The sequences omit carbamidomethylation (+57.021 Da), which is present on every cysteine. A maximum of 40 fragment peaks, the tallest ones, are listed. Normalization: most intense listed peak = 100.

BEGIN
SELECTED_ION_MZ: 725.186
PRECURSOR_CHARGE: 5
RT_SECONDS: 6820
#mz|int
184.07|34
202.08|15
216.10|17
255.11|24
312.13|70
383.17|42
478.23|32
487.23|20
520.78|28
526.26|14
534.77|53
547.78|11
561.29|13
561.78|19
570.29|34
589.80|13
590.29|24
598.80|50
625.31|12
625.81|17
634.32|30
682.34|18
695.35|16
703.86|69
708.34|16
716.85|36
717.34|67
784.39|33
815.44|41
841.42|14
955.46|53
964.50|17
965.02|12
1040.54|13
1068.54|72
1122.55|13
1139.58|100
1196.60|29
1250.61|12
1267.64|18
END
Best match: TNDRPSIGNLAGANSLLNALPEEVIQQTFNLRR
Posterior probability: 0.90
Also possible: -
Modifications: none | Formula: C155H257N49O51 | Cleavages seen: 10 of 32 | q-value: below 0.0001 | Precursor neutral mass: 3620.894 Da | Residues the ladder does not order: T1-N2, D3-R4, P5-I7, N14-L20, P21-R33
Assignments: 184.07 [internal-NS-H2O], 202.08 [internal-NS], 216.10 [b2], 478.23 [b9++], 487.23 [b4], 526.26 [b10-NH3++], 534.77 [b10++], 561.29 [b11-H2O++], 561.78 [b11-NH3++], 570.29 [b11++], 589.80 [b12-H2O++], 590.29 [b12-NH3++], 598.80 [b12++], 625.31 [b13-H2O++], 625.81 [b13-NH3++], 634.32 [b13++], 682.34 [b14-H2O++], 784.39 [b7], 815.44 [y13++], 841.42 [b8], 955.46 [b9], 1040.54 [a10], 1068.54 [b10], 1122.55 [b11-NH3], 1139.58 [b11], 1196.60 [b12], 1250.61 [b13-NH3], 1267.64 [b13]

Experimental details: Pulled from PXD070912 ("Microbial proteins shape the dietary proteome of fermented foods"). The sample: material: tempeh; extract: SDS lysate, S-Trap tryptic peptides. The digestion used trypsin. Run on Orbitrap Exploris 480, fragmented with HCD.